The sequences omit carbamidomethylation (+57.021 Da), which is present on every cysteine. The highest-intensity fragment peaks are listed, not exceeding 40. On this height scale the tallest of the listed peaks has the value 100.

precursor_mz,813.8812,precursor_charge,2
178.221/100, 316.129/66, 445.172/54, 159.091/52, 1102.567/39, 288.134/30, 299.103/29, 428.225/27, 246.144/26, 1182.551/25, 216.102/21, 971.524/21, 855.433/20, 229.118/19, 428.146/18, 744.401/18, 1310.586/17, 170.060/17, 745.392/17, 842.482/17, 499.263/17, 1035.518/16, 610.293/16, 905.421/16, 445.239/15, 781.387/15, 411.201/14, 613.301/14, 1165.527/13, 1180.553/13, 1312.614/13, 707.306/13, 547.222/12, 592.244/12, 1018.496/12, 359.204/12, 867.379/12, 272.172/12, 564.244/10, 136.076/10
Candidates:
- WEEFYQGK[+114.0429]QANL | 0.99
Mass error: +0.3 ppm | Matched intensity: 47% | Cleavages seen: 7 of 11 | Source protein: Bromodomain adjacent to zinc finger domain protein 2A (BAZ2A, Q9UIF9) | Protein's organism: Homo sapiens
Fragment ions: y2 +NL (246.144), y4 +QA (445.239), y6 +GK[+114.0429] (744.401), y8 +YQ (1035.518), b2 +WE (316.129), b3 +E (445.172), b4 +F (592.244), b9 (1310.586), y2-NH3 (229.118), y7-NH3 (855.433), y7-NH3++ (428.225), y8-NH3 (1018.496), a2 (288.134), a4 (564.244), int GK[+114.0429]QA (499.263), imm Y (136.076), imm W (159.091)

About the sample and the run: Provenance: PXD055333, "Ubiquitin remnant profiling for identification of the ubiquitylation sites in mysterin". Source organism: Homo sapiens. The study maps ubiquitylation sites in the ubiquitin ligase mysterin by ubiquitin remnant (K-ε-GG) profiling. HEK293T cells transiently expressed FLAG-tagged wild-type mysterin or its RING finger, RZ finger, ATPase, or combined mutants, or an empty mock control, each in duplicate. The sample: strain: HEK293T; material: cells; extract: K-ε-GG ubiquitin remnant peptide enrichment. Cleaved with trypsin. Mass spectrometer Orbitrap Fusion Lumos, fragmentation HCD.